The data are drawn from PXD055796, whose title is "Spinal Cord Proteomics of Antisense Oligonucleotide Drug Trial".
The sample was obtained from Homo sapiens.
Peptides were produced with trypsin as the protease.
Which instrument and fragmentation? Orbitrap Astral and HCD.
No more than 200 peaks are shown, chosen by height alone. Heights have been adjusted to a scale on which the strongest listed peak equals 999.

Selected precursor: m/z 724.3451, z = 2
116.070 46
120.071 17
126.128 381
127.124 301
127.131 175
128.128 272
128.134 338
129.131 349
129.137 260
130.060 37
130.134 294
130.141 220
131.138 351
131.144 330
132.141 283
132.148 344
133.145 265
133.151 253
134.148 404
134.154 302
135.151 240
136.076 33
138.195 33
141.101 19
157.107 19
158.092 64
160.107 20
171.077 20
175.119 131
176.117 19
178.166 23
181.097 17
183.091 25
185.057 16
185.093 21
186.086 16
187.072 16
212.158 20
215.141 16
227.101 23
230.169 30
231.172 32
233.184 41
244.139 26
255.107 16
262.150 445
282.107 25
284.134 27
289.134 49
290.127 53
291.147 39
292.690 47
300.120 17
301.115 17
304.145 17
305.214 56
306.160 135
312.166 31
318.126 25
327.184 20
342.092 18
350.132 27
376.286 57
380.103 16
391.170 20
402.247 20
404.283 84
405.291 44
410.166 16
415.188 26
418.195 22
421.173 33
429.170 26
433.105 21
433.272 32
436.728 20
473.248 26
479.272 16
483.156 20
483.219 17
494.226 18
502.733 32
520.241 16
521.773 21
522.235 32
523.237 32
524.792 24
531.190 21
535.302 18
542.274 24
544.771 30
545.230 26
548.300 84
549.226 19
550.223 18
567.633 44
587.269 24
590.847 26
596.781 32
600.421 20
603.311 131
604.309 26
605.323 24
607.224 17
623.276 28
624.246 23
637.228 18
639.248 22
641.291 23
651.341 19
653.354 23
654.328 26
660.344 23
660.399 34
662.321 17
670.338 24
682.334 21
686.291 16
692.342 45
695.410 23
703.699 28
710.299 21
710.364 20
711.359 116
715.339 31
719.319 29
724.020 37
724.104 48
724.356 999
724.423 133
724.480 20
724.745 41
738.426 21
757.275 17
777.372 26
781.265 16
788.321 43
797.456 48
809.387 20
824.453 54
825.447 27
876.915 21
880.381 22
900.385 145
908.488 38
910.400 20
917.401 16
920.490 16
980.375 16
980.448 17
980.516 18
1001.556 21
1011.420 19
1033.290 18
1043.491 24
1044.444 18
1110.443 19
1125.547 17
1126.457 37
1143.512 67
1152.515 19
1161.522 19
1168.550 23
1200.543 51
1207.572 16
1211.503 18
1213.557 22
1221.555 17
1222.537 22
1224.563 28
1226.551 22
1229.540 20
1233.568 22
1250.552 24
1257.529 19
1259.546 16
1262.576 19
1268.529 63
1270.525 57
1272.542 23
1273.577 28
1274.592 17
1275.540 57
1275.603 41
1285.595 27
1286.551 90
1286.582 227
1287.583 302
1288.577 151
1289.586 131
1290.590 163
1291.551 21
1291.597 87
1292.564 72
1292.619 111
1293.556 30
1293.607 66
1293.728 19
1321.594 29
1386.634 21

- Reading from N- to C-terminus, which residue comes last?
  Arginine [R].

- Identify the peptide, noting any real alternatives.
  * [TMTpro]-GADYLSC[Carbamidomethyl]DSR: firm, 99%

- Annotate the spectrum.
  262.150 → y2
134.148 → tag reporter
126.128 → tag reporter
131.138 → tag reporter
129.131 → tag reporter
132.148 → tag reporter
128.134 → tag reporter
131.144 → tag reporter
134.154 → tag reporter
127.124 → tag reporter
130.134 → tag reporter
132.141 → tag reporter
128.128 → tag reporter
133.145 → tag reporter
129.137 → tag reporter
133.151 → tag reporter
135.151 → tag reporter
130.141 → tag reporter
127.131 → tag reporter
900.385 → y7
175.119 → y1
711.359 → b4
548.300 → b3
158.092 → y1-NH3
305.214 → tag ion
824.453 → b5
136.076 → Y immonium
433.272 → b2
715.339 → precursor-H2O^2
719.319 → y6-H2O
1273.577 → b9
350.132 → int. ADY
244.139 → y2-H2O
624.246 → y5
157.107 → y1-H2O
607.224 → y5-NH3

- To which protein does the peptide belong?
  Tight junction protein 2 (TJP2, Q9UDY2), residues 908 to 917.

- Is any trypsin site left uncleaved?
  Zero.

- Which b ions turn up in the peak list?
  b2, b3, b4, b5 and b9.